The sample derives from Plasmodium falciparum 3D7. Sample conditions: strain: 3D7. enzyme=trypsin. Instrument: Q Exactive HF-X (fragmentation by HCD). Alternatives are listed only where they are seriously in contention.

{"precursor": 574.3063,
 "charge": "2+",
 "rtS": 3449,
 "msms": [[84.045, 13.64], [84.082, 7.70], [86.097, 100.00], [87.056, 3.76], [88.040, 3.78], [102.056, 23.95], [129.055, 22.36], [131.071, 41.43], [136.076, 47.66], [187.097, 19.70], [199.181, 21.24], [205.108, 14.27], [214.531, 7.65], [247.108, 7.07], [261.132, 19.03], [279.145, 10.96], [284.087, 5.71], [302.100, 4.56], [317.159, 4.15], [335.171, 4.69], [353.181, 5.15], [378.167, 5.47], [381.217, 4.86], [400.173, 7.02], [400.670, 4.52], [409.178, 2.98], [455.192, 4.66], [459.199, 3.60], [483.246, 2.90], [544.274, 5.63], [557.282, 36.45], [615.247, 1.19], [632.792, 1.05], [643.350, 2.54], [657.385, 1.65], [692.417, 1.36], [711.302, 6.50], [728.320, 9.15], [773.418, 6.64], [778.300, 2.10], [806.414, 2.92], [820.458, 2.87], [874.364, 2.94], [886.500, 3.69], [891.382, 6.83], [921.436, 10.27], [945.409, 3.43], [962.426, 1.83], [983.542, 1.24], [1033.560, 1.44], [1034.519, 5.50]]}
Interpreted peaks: 381.22 y3, 544.27 y4, 643.35 y5, 806.41 y6, 921.44 y7, 1034.52 y8, 199.18 a2, 378.17 internal DYV, 84.08 immonium K-NH3, 86.10 immonium L/I, 88.04 immonium D, 136.08 immonium Y
Peptide candidates:
  ILDYVYYAK, 0.99
Formula: C57H82N10O15
Theoretical neutral mass: 1146.5961 Da
Error: +1.7 ppm
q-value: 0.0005
Protein: 60S ribosomal protein L7ae/L30e, putative (PF3D7_0419800, Q8I1P0)
Position in protein: 87-95
Precursor neutral mass: 1146.598 Da
Residues whose order the peaks leave open: Y7-K9